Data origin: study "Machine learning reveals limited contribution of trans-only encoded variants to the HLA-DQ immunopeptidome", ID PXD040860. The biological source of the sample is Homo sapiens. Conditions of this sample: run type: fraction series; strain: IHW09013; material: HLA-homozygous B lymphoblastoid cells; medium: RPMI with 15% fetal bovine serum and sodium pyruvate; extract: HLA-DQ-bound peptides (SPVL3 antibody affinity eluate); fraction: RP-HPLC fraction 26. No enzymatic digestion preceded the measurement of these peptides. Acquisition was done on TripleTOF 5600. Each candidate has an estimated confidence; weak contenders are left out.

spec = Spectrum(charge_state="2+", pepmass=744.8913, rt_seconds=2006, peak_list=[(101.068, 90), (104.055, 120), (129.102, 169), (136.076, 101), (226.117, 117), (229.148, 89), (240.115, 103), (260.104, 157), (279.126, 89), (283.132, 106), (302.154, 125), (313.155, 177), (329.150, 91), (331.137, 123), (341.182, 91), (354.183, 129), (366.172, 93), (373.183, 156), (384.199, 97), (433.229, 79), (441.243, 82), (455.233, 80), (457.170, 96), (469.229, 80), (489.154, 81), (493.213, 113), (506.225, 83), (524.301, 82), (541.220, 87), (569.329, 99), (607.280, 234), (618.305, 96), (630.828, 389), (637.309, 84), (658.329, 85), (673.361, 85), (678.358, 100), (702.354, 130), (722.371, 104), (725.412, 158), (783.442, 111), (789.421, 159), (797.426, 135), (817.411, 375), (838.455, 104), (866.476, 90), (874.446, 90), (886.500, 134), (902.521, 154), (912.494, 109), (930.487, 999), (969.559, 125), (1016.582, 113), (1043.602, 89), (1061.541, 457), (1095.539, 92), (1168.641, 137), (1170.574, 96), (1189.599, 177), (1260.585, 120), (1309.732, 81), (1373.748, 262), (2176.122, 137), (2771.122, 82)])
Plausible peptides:
- M[Oxidation]RMATPLLMQALP (confidence 50%)
- MRM[Oxidation]ATPLLMQALP (confidence 50%)
Too few site-determining ions to place the modification firmly.
Protein: HLA class II histocompatibility antigen gamma chain (CD74, P04233); Residues: 107-119; Species: Homo sapiens; Precursor neutral mass: 1487.768 Da
Peak identities for the first candidate: b8 = 930.487; b9 = 1061.541; b11(2+) = 630.828; b7 = 817.411; b12 = 1373.748; b5 = 607.280; b10 = 1189.599; a7 = 789.421; internal-MQ = 260.104; y11-NH3 = 1168.641; imm(M) = 104.055; b11 = 1260.585; b8-H2O = 912.494; b12-H2O(2+) = 678.358; y2 = 229.148; b4 = 506.225; b12-CH4SO = 1309.732